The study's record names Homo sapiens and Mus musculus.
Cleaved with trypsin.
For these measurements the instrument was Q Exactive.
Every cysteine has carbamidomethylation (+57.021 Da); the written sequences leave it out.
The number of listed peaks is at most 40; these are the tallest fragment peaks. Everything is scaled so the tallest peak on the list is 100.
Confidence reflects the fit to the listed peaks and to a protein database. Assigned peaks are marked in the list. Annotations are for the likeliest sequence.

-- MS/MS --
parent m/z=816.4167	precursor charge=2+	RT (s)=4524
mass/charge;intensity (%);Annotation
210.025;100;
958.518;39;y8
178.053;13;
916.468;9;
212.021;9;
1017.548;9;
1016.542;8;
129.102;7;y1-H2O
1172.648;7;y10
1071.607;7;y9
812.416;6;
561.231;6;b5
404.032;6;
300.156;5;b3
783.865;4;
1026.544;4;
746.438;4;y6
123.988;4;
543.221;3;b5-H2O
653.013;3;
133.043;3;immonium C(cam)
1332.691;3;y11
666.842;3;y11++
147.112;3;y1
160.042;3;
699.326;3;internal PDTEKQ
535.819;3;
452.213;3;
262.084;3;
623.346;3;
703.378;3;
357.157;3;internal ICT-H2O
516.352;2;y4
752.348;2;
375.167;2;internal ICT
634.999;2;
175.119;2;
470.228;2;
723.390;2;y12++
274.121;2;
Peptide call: ADICTLPDTEKQIK
Certainty: 99%
Modifications: only the fixed ones; Formula: C69H118N18O25S; Error: -2.9 ppm; Explained intensity: 34%; Source protein: Albumin (ALB, P02769); Location: 534-547; Organism: Bos taurus; Measured neutral mass: 1630.819 Da; Specificity: one end was not made by the enzyme